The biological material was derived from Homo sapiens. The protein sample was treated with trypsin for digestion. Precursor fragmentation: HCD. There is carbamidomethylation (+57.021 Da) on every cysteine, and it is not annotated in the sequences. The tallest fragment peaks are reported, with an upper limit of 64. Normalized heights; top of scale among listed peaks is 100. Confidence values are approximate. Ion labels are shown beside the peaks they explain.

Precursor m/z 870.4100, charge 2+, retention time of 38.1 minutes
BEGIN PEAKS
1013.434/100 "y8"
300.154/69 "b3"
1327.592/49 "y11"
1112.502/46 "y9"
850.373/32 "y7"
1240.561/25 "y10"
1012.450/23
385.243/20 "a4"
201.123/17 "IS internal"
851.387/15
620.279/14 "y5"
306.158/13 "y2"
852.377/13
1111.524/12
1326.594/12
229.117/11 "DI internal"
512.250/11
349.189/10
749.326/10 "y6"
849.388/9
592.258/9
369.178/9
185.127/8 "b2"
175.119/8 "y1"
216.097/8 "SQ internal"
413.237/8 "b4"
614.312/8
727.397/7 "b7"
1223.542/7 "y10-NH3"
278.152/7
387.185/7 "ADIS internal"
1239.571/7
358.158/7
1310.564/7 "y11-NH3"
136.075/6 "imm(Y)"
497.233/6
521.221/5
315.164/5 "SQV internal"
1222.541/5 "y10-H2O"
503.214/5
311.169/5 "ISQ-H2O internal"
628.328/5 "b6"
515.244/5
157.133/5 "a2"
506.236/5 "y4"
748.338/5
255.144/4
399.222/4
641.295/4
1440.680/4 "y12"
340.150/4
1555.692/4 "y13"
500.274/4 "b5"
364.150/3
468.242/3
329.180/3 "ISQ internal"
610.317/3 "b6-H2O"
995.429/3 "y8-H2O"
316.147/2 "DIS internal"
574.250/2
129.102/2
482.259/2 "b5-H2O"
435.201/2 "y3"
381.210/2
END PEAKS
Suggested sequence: IADISQVYTQ[Deamidated]NAEMR [90%]
PTMs: deamidation on Q10
Chemical formula: C73H118N20O27S
Monoisotopic mass: 1738.8196 Da
Share of listed intensity explained: 72%
Cleavages seen: 13 of 14
Protein: Proteasome subunit alpha type-6 (PSMA6, P60900)
Position in protein: 118-132
Taxon: Homo sapiens
Residues the ladder does not order: I1-A2